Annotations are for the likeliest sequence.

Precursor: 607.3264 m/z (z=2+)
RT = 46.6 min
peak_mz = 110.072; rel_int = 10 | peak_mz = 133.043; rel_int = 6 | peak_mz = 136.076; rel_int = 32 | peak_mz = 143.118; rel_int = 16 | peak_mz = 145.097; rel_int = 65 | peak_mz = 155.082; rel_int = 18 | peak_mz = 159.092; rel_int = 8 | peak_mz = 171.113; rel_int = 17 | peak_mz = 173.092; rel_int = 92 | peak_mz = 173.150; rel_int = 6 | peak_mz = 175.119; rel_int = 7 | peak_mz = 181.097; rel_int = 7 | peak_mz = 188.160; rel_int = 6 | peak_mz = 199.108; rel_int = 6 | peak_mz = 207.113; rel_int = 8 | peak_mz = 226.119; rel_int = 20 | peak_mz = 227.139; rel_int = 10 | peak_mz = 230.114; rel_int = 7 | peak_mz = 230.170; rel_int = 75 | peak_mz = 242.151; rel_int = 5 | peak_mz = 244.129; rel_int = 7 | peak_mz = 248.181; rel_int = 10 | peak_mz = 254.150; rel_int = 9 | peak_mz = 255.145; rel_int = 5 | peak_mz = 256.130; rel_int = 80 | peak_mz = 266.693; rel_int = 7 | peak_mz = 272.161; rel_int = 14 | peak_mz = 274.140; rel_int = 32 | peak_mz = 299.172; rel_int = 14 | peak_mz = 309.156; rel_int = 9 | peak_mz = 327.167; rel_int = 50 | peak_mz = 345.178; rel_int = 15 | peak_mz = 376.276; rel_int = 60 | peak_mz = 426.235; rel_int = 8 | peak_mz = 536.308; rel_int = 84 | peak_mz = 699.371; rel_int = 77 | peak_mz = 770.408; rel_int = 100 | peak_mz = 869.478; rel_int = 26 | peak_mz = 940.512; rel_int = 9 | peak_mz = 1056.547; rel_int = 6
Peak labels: Imm-C(cam) at 133.04, Imm-Y at 136.08, internal AV-CO at 143.12, a2 at 145.10, b2-H2O at 155.08, internal AV at 171.11, b2 at 173.09, internal ATA-H2O at 226.12, tag ion at 230.17, internal AVA at 242.15, internal ATA at 244.13, internal TAV-H2O at 254.15, b3-H2O at 256.13, internal TAV at 272.16, b3 at 274.14, b4-H2O at 327.17, b4 at 345.18, y1 at 376.28, b5-H2O at 426.24, y2 at 536.31, y3 at 699.37, y4 at 770.41, y5 at 869.48, y6 at 940.51
Top candidate: TATAVAYC(+57.02)K(+229.16), 99%
Modifications: carbamidomethylation on C8 and a TMT 6/10/11-plex tag on K9
Molecular formula: C50[13C]4H89N12[15N]O16S
Mass error: +0.6 ppm
Share of listed intensity explained: 88%
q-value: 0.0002
Protein: Small ribosomal subunit protein uS9 (RpS16, Q9W237)
Observed mass: 1212.638 Da

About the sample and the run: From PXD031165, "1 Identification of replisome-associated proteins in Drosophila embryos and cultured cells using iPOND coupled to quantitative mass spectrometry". Derived from Drosophila melanogaster. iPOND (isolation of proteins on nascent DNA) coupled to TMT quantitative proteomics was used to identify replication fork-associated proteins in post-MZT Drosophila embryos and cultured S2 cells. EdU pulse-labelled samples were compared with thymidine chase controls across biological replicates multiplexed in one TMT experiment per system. Conditions of this sample: extract: iPOND streptavidin pull-down of EdU-labelled nascent chromatin; multiplexed conditions: EdU pulse and thymidine chase replicates. Proteins were cut into peptides with trypsin. The fragmentation method was HCD.